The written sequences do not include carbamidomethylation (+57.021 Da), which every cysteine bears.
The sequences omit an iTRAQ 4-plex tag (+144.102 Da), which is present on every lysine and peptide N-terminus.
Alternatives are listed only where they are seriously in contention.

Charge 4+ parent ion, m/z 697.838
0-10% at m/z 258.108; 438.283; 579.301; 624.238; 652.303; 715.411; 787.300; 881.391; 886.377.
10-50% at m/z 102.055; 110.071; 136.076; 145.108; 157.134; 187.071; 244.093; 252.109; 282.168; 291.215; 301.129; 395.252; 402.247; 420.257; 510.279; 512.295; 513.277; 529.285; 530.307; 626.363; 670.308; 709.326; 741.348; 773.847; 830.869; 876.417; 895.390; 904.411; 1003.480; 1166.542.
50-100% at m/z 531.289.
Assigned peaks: 102.055 (imm(E)), 110.071 (imm(H)), 136.076 (imm(Y)), 145.108 (whole tag), 187.071 (internal GE), 244.093 (internal NE), 252.109 (internal HN), 258.108 (internal GEA), 282.168 (b1), 291.215 (y1), 301.129 (internal YH), 395.252 (b2), 402.247 (y2), 510.279 (b3), 512.295 (y3-H2O), 513.277 (y3-NH3), 530.307 (y3), 626.363 (y4-NH3), 652.303 (b9^2+), 670.308 (b4), 709.326 (b10^2+), 741.348 (b5), 773.847 (b11^2+), 830.869 (b12^2+), 876.417 (a6), 886.377 (b13-H2O^2+), 895.390 (b13^2+), 904.411 (b6), 1003.480 (b7), 1166.542 (b8)
What it could be:
#1 HIDCAYVYHNENEVGEAIQE[Dehydrated]K	75%
#2 HIDCAYVYHNENEVGE[Dehydrated]AIQEK	5%
#3 something unlisted	20%
Too few site-determining ions to place the modification firmly.
Protein match: Aldo-keto reductase family 1 member B7 (Akr1b7, P21300)
Residues: 42-62
Protein's organism: Mus musculus
Measured neutral mass: 2787.323 Da

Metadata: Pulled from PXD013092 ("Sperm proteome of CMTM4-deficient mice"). The sample material stems from Mus musculus. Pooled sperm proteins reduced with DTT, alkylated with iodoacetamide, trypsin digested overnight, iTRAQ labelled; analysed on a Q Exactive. Sample details: material: sperm; itraq mix: Cmtm4 knockout and wild type. Digestion enzyme: trypsin. Run on Q Exactive.